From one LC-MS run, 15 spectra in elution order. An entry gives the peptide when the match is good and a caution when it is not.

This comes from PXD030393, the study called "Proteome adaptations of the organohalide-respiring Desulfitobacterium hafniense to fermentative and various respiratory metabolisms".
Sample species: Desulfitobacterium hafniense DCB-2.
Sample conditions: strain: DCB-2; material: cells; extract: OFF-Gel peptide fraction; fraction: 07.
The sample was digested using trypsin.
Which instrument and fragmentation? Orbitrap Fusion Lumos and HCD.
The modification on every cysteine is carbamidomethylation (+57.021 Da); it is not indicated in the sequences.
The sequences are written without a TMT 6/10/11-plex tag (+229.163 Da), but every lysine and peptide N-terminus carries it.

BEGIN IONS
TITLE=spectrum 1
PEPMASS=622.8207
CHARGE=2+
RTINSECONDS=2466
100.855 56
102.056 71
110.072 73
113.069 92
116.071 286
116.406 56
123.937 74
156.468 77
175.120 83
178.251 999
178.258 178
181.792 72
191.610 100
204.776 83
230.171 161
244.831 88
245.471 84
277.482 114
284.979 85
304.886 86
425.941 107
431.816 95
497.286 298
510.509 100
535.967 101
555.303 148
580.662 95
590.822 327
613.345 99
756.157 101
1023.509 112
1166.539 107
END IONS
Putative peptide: no peptide assigned

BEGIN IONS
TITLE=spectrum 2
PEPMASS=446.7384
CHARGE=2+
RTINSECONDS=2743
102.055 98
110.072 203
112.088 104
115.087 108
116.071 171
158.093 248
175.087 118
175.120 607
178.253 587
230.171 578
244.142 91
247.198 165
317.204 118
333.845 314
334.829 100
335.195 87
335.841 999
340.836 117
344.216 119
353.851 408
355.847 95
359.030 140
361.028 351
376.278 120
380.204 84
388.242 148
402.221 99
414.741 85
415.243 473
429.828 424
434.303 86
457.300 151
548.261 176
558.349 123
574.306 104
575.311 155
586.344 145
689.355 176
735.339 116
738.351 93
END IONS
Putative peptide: unidentified

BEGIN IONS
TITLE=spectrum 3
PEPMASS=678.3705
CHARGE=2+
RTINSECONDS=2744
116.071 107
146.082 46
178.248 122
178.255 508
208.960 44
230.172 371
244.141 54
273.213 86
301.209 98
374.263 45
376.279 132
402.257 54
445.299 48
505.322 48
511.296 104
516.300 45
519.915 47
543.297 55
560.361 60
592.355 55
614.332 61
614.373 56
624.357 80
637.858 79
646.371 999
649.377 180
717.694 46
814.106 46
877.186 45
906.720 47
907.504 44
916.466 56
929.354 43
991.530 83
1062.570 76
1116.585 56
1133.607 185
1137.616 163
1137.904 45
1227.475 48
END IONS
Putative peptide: ATNTM(+15.99)SEK
Confidence: good
Annotation: 646.37: precursor-64(2+) | 230.17: tag ion | 376.28: y1 | 301.21: b1 | 273.21: a1 | 991.53: y7-64 | 916.47: b7-64 | 592.36: y3 | 402.26: b2 | 505.32: y2 | 516.30: b3 | 374.26: a2

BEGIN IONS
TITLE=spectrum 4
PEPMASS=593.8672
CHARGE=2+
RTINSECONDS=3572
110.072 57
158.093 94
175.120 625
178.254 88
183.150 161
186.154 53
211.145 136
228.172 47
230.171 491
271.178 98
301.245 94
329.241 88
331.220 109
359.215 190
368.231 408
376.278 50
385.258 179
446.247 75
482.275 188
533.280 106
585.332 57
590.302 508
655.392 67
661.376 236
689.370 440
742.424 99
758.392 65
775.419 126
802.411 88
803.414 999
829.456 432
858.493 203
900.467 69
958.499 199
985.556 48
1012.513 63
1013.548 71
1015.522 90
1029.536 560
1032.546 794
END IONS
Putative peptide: unidentified
A peptide near this m/z would explain some peaks: ESSGVNPLR/2 at m/z 594.34, with 175.12: y1 | 385.26: y3 | 446.25: b2 | 533.28: b3 | 590.30: b4 | 655.39: y6 | 689.37: b5 | 742.42: y7 | 803.41: b6 | 829.46: y8 | 900.47: b7 | 1013.55: b8

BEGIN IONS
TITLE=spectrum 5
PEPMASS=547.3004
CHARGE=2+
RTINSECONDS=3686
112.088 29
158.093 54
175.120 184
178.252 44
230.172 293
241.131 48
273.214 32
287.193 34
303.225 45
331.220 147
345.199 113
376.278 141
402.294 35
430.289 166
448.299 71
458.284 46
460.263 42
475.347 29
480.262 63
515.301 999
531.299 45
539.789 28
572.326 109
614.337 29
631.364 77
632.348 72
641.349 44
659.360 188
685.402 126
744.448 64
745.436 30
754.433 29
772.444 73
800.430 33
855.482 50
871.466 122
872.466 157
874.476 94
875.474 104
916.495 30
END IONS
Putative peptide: DINSLM(+15.99)R
Confidence: good
Annotation: 515.30: precursor-64(2+) | 230.17: tag ion | 659.36: b4 | 175.12: y1 | 430.29: a2 | 685.40: y6-64 | 345.20: b1 | 572.33: b3 | 631.36: a4 | 772.44: b5 | 744.45: a5 | 158.09: y1-17 | 855.48: b6-64 | 458.28: b2 | 641.35: b4-18 | 754.43: b5-18 | 112.09: immonium R-17

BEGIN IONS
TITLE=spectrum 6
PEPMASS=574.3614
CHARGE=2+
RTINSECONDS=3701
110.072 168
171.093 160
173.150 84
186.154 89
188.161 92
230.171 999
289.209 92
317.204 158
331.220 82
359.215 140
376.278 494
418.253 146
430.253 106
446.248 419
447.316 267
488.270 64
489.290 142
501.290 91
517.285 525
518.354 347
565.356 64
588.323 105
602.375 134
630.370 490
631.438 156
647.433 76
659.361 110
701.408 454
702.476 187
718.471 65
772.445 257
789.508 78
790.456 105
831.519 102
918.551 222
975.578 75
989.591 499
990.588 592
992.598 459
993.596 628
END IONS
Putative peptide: SEALAAK
Confidence: good
Annotation: 230.17: tag ion | 517.29: b3 | 376.28: y1 | 630.37: b4 | 701.41: b5 | 446.25: b2 | 518.35: y3 | 447.32: y2 | 772.45: b6 | 702.48: y5 | 317.20: b1 | 631.44: y4 | 418.25: a2 | 489.29: a3 | 602.38: a4 | 831.52: y6 | 289.21: a1 | 565.36: precursor-18(2+)

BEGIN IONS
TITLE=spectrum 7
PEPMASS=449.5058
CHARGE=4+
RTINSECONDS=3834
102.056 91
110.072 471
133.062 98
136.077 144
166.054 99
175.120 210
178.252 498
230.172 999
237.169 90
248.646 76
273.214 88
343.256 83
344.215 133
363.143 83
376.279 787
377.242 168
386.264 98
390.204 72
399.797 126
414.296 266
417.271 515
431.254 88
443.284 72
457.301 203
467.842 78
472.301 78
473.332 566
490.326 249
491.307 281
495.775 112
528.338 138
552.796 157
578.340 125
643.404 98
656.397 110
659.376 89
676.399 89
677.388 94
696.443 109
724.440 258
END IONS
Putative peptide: FIPHHENISDK
Confidence: firm
Annotation: 230.17: tag ion | 376.28: y1 | 110.07: immonium H | 491.31: y2 | 724.44: b4 | 490.33: b2 | 377.24: b1 | 552.80: b7(2+) | 578.34: y3 | 495.78: b6(2+) | 696.44: a4 | 102.06: immonium E | 431.25: b5(2+)

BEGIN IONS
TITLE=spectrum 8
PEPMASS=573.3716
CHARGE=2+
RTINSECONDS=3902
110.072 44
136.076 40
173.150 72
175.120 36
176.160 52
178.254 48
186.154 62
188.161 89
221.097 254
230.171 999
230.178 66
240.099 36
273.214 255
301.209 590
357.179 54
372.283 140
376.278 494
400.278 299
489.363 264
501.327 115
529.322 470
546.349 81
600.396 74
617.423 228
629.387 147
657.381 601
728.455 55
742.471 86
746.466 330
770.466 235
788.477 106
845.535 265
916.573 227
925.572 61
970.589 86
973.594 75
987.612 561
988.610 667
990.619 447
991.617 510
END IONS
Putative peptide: AVEAAVK
Confidence: tentative
Annotation: 230.17: tag ion | 301.21: b1 | 376.28: y1 | 529.32: b3 | 746.47: y5 | 400.28: b2 | 845.54: y6 | 273.21: a1 | 770.47: b6 | 617.42: y4 | 372.28: a2 | 501.33: a3 | 742.47: a6 | 600.40: y4-17 | 728.46: y5-18

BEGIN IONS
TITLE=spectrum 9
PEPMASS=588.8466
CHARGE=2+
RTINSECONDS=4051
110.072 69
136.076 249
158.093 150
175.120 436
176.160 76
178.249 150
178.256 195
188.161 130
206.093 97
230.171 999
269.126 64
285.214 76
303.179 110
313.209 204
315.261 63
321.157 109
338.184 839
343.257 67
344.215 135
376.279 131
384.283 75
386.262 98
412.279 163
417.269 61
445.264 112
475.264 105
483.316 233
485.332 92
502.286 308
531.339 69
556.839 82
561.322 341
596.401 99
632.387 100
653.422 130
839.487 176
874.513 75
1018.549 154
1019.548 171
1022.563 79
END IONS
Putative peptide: LTSTLEQR
Confidence: fair
Annotation: 230.17: tag ion | 175.12: y1 | 158.09: y1-17 | 303.18: y2 | 632.39: b4 | 874.51: b6 | 531.34: b3 | 343.26: b1 | 315.26: a1

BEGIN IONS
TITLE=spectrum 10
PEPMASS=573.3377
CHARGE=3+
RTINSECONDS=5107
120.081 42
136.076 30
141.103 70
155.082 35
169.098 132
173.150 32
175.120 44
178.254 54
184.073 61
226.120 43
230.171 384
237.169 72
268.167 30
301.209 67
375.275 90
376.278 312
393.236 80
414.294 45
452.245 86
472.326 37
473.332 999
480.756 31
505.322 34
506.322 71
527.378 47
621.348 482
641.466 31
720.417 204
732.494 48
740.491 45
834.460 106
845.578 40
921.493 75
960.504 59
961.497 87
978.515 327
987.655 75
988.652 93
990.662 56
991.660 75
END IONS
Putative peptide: no confident match

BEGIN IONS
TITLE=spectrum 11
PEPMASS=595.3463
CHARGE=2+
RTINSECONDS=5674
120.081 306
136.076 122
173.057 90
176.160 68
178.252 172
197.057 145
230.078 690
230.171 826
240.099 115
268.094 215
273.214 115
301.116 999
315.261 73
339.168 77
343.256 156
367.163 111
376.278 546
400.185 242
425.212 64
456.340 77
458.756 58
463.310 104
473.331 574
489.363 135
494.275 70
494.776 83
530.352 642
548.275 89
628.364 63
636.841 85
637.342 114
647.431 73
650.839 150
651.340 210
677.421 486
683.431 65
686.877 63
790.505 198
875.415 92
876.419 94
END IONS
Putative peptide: no peptide assigned

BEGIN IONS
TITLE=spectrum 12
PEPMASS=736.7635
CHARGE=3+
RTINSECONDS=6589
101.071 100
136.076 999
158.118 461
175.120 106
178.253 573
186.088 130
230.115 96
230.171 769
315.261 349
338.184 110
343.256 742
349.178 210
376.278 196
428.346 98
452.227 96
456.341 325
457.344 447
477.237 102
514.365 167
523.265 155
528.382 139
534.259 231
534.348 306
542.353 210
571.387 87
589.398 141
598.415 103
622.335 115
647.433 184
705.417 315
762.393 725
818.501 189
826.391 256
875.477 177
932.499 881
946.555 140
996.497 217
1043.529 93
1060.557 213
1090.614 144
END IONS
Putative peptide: LAQYIQSGLTQEIGTK
Confidence: firm
Annotation: 136.08: immonium Y | 230.17: tag ion | 343.26: b1 | 315.26: a1 | 705.42: b4 | 534.35: y3 | 542.35: b3 | 376.28: y1 | 818.50: b5 | 647.43: y4 | 1090.61: b8 | 946.56: b6 | 101.07: immonium Q

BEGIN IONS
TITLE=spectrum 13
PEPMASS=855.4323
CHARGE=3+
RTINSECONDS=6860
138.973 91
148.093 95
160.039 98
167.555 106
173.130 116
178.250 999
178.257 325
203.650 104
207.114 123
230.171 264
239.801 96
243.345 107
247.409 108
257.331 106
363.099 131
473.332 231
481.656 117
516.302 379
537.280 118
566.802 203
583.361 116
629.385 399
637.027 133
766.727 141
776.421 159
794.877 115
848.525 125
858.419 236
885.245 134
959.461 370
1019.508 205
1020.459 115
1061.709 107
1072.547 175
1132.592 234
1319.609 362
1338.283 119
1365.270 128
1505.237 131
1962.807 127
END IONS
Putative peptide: TGQIM(+15.99)ENLLCSITSAYGAAYR
Confidence: firm
Annotation: 629.39: b4 | 516.30: b3 | 959.46: y9 | 1319.61: y12 | 230.17: tag ion | 858.42: y8 | 1132.59: b8 | 1019.51: b7 | 1072.55: y10 | 776.42: b5 | 537.28: y5

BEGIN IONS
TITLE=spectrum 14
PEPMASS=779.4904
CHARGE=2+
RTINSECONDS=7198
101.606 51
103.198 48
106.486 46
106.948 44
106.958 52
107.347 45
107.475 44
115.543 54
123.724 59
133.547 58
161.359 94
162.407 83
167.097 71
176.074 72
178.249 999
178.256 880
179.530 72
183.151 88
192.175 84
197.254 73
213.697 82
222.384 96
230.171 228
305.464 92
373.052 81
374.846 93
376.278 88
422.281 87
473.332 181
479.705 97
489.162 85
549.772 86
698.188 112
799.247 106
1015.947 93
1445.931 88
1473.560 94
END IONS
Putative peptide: no reliable match

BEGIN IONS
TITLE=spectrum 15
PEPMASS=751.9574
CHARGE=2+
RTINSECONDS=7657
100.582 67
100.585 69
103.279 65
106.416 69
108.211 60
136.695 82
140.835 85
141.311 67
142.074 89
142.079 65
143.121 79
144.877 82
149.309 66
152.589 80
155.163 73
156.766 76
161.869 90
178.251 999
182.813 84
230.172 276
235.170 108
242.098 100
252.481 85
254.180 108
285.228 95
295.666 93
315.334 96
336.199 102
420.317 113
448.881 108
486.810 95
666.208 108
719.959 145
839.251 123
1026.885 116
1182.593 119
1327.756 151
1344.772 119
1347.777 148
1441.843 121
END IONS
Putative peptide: unidentified